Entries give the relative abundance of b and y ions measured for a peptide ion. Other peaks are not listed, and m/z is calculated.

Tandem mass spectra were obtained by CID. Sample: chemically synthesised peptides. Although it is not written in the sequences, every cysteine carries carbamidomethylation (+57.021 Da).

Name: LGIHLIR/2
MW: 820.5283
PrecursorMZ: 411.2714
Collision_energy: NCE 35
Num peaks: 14
171.113 4 b2
175.119 13 y1
269.677 100 y4^2
284.197 4 b3
288.203 26 y2
326.219 58 y5^2
354.729 84 y6^2
401.287 62 y3
421.256 15 b4
534.340 16 b5
538.346 81 y4
647.424 14 b6
651.430 10 y5
708.452 14 y6

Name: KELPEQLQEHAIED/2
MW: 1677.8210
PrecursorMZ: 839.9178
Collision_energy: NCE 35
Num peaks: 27
258.145 2 b2
371.229 14 b3
376.171 1 y3
447.209 1 y4
468.282 3 b4
584.267 9 y5
597.324 6 b5
616.817 23 b10^2
652.336 56 b11^2
654.807 6 y11^2
708.878 68 b12^2
711.349 7 y12^2
713.310 5 y6
725.383 9 b6
773.399 100 b13^2
775.870 2 y13^2
954.453 8 y8
966.525 12 b8
1082.511 4 y9
1095.568 17 b9
1211.554 2 y10
1232.627 12 b10
1303.664 10 b11
1308.607 43 y11
1416.748 2 b12
1421.691 8 y12
1550.733 4 y13

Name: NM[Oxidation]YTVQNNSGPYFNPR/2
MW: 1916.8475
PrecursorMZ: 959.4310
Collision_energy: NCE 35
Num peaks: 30
272.172 13 y2
386.215 71 y3
425.149 23 b3
526.197 20 b4
533.283 40 y4
625.265 10 b5
647.302 3 y11^2
696.346 9 y5
747.360 3 y13^2
753.324 19 b6
793.399 70 y6
828.892 24 y14^2
850.421 93 y7
867.367 26 b7
902.410 13 y15^2
937.453 86 y8
981.409 16 b8
1051.496 75 y9
1068.442 21 b9
1125.463 14 b10
1165.538 62 y10
1222.516 3 b11
1293.597 100 y11
1385.579 15 b12
1392.666 32 y12
1493.713 26 y13
1532.647 41 b13
1646.690 52 b14
1656.776 18 y14
1743.743 3 b15

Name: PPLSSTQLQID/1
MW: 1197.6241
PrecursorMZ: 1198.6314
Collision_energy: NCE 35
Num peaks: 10
395.229 7 b4
482.261 6 b5
583.309 4 b6
711.367 22 b7
824.451 33 b8
891.442 2 y8
952.510 68 b9
1004.526 2 y9
1065.594 100 b10
1101.579 6 y10

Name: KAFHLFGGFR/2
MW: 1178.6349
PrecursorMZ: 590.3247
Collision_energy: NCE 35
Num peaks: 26
175.119 5 y1
200.139 3 b2
299.179 1 b5^2
322.187 3 y2
347.208 8 b3
348.695 2 y6^2
372.713 3 b6^2
379.209 5 y3
401.224 2 b7^2
417.224 39 y7^2
429.735 2 b8^2
436.230 33 y4
484.267 27 b4
490.759 44 y8^2
503.269 7 b9^2
526.277 65 y9^2
583.299 100 y5
597.351 12 b5
696.383 94 y6
744.419 24 b6
801.441 8 b7
833.442 72 y7
858.462 2 b8
980.510 39 y8
1005.531 14 b9
1051.547 35 y9

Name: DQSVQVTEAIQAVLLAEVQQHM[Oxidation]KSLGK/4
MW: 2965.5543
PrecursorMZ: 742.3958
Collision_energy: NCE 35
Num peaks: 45
227.132 6 y6^3
244.093 16 b2
315.504 6 y8^3
331.125 6 b3
430.193 4 b4
457.906 2 y12^3
472.753 4 y8^2
532.345 2 y5
558.252 8 b5
566.319 2 y15^3
586.316 6 y10^2
589.998 2 y16^3
650.838 6 y11^2
657.320 12 b6
670.379 10 y18^3
679.381 4 y6
686.356 22 y12^2
694.058 8 y19^3
758.368 4 b7
770.754 53 y21^3
799.440 27 y14^2
803.777 41 y22^3
816.440 4 y7
846.463 100 y23^3
848.974 29 y15^2
855.111 4 b23^3
879.486 41 y24^3
884.122 8 b24^3
884.493 41 y16^2
887.411 6 b8
908.497 24 y25^3
921.816 4 b25^3
940.824 12 b26^3
944.498 4 y8
948.522 61 y17^2
951.183 4 y26^3
958.448 10 b9
1005.064 29 y18^2
1040.583 33 y19^2
1071.532 2 b10
1105.104 29 y20^2
1155.628 53 y21^2
1205.162 31 y22^2
1269.191 8 y23^2
1270.627 6 b12

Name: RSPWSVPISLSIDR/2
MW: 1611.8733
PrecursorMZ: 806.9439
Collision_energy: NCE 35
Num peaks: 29
244.140 3 b2
405.716 2 b7^2
462.259 3 b8^2
490.262 5 y4
500.295 2 y9^2
527.273 3 b4
543.811 3 y10^2
603.346 7 y5
605.833 2 b11^2
614.305 7 b5
636.851 2 y11^2
662.375 3 b12^2
685.377 20 y12^2
690.378 5 y6
713.373 42 b6
719.888 3 b13^2
728.893 3 y13^2
900.515 45 y8
923.510 13 b8
999.583 10 y9
1010.542 7 b9
1086.615 12 y10
1123.626 10 b10
1210.658 8 b11
1272.695 3 y11
1323.742 5 b12
1369.747 43 y12
1438.769 100 b13
1456.779 33 y13

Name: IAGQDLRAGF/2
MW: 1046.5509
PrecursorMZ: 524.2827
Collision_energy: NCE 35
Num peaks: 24
166.086 7 y1
185.128 31 b2
223.108 6 y2
242.150 5 b3
294.145 11 y3
339.682 1 y6^2
370.208 15 b4
377.714 3 b7^2
403.711 4 y7^2
413.233 5 b8^2
432.222 42 y8^2
441.743 22 b9^2
450.246 40 y4
467.741 24 y9^2
485.235 28 b5
563.330 37 y5
598.320 14 b6
678.357 54 y6
754.421 26 b7
806.416 11 y7
825.458 9 b8
863.437 100 y8
882.479 10 b9
934.474 23 y9

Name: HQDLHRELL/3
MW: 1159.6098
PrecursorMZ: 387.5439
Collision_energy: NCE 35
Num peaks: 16
132.102 7 y1
245.186 3 y2
266.125 8 b2
316.151 8 b5^2
334.198 100 y5^2
374.229 4 y3
381.152 55 b3
390.740 1 y6^2
394.202 1 b6^2
448.253 3 y7^2
458.723 26 b7^2
494.236 8 b4
512.283 9 y8^2
515.265 42 b8^2
530.330 28 y4
667.389 9 y5

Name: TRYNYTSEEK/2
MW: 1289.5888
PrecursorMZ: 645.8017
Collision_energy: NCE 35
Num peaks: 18
258.156 37 b2
276.155 25 y2
405.198 3 y3
421.219 3 b3
492.230 17 y4
508.228 1 b8^2
535.262 10 b4
572.749 2 b9^2
593.278 16 y5
595.278 4 y9^2
698.326 15 b5
756.341 10 y6
799.373 24 b6
870.384 5 y7
886.405 16 b7
1015.448 100 b8
1033.447 14 y8
1144.491 57 b9

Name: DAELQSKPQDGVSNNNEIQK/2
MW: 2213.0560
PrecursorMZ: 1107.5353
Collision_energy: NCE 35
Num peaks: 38
316.114 2 b3
388.255 3 y3
429.198 6 b4
517.298 3 y4
557.257 6 b5
609.291 1 y11^2
631.341 3 y5
644.289 9 b6
721.847 2 y13^2
745.384 6 y6
772.384 5 b7
785.895 5 y14^2
829.411 9 y15^2
859.427 6 y7
869.436 2 b8
893.440 3 y16^2
913.911 2 b17^2
946.459 27 y8
949.982 19 y17^2
970.453 1 b18^2
997.495 7 b9
1014.503 4 y18^2
1034.483 2 b19^2
1045.527 2 y9
1050.022 42 y19^2
1112.522 6 b10
1169.543 2 b11
1217.576 8 y11
1268.612 10 b12
1345.634 2 y12
1355.644 3 b13
1442.687 100 y13
1469.687 3 b14
1570.782 5 y14
1583.730 2 b15
1657.814 8 y15
1826.815 3 b17
1939.899 5 b18

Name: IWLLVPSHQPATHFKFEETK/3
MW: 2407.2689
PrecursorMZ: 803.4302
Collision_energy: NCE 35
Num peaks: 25
300.171 8 b2
413.255 9 b3
526.339 5 b4
625.407 8 b5
653.314 1 y5
667.841 1 y11^2
672.377 1 b12^2
722.460 2 b6
731.870 3 y12^2
740.907 2 b13^2
781.409 4 y6
843.915 2 y14^2
878.488 2 b15^2
892.442 100 y15^2
941.976 28 y16^2
946.551 2 b8
998.518 25 y17^2
1016.544 2 b17^2
1055.060 40 y18^2
1065.536 1 y8
1074.609 2 b9
1081.065 10 b18^2
1131.589 1 b19^2
1148.100 1 y19^2
1334.674 3 y11

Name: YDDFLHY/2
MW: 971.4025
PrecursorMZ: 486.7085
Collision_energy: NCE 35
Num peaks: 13
182.081 6 y1
279.098 39 b2
319.140 13 y2
394.124 14 b3
396.172 6 b6^2
405.177 2 y6^2
432.224 16 y3
541.193 3 b4
579.293 17 y4
654.277 2 b5
694.320 100 y5
791.336 12 b6
809.346 26 y6

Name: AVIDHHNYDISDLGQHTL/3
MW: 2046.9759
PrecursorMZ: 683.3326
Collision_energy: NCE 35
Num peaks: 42
233.150 3 y2
268.645 1 b5^2
284.197 1 b3
337.174 3 b6^2
370.208 6 y3
392.203 2 y7^2
394.196 7 b7^2
399.224 3 b4
435.719 2 y8^2
475.728 22 b8^2
492.261 5 y9^2
498.267 5 y4
533.241 100 b9^2
536.283 4 b5
549.775 3 y10^2
555.289 33 y5
589.783 85 b10^2
631.307 11 y11^2
633.299 53 b11^2
668.373 25 y6
673.342 6 b6
688.328 1 y12^2
690.813 48 b12^2
747.355 39 b13^2
756.857 5 y13^2
775.865 12 b14^2
783.400 24 y7
787.385 5 b7
825.387 22 y14^2
839.895 19 b15^2
870.432 44 y8
882.900 9 y15^2
908.424 15 b16^2
939.442 35 y16^2
950.448 6 b8
958.948 21 b17^2
983.516 15 y9
988.977 1 y17^2
1065.475 7 b9
1098.543 9 y10
1178.559 2 b10
1380.618 1 b12